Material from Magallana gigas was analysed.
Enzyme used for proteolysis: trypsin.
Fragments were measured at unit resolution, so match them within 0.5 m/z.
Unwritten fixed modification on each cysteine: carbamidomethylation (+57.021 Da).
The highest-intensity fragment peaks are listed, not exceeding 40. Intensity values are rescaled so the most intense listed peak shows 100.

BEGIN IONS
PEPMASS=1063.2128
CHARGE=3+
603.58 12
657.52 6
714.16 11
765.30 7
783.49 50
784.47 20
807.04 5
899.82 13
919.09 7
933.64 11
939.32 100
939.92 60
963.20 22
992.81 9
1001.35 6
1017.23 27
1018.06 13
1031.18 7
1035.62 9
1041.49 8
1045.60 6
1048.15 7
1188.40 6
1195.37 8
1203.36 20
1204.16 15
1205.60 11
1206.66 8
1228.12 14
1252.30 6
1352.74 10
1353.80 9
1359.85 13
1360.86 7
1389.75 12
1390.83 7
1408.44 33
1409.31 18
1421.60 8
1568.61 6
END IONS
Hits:
1. SVDAPPTQQEPPSVHDLPSPPLDPPELLSK | 60%
Observed mass: 3186.617 Da
Fragment matches: y26^3+ = 939.32, y7 = 783.49, y26^2+ = 1408.44, y27^3+ = 963.20, b23^2+ = 1203.36, y7 isotope = 784.47, b17^2+ = 899.82, y25^2+ = 1359.85, y13 = 1389.75, y11^2+ = 603.58, y11 = 1205.60, y11 isotope = 1206.66, b27^2+ = 1421.60, y13 isotope = 1390.83, y7-H2O = 765.30, y28^3+ = 1001.35